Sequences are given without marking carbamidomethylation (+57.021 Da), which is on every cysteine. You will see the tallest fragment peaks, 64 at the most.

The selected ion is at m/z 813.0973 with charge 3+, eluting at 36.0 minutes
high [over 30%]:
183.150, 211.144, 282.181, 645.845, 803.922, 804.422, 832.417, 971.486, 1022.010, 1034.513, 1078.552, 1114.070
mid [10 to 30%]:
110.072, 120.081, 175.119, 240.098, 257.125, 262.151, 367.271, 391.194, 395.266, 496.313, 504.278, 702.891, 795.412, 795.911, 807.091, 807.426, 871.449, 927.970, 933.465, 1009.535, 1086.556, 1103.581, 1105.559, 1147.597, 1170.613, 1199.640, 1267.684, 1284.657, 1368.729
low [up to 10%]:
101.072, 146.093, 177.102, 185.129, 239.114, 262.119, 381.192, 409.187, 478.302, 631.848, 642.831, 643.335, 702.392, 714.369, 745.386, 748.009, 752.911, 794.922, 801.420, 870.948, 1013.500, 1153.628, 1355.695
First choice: PLALTSNSNLAAHITTPTSSSTPR
Match confidence: 99%
Modifications: none; Formula: C103H173N31O37; From protein: Zinc finger protein ZXDC (ZXDC, Q2QGD7); Organism: Homo sapiens; Measured neutral mass: 2436.270 Da; Residues the ladder does not order: S8-A11, P17-P23
Annotation: y1+ +R at 175.119; y8+ at 832.417; y9+ +T at 933.465; y10+ +T at 1034.513; y11+ +I at 1147.597; y12+ +H at 1284.657; y12++ at 642.831; y13+ +A at 1355.695; y17++ at 870.948; y18++ +N at 927.970; y19++ +S at 971.486; y20++ +T at 1022.010; y21++ +L at 1078.552; y22++ +A at 1114.070; y23++ +L at 1170.613; b2+ +PL at 211.144; b3+ +A at 282.181; b4+ +L at 395.266; b5+ +T at 496.313; b12+ at 1153.628; b13++ +H at 645.845; b14++ +I at 702.392; b15++ +T at 752.911; y20-NH3++ at 1013.500; y22-NH3++ at 1105.559; b5-H2O+ at 478.302; b16-NH3++ at 794.922; a2+ at 183.150; a4+ at 367.271; prec-H2O+++ at 807.091; prec-NH3+++ at 807.426; int LA at 185.129; Imm-H at 110.072; y12++ isotope at 643.335; b14++ isotope at 702.891; y17++ isotope at 871.449

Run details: Sample from Homo sapiens. Sample details: strain: U2OS; material: cells; method: Q Exactive HF; fraction: F5. The technique used to fragment the peptides was HCD.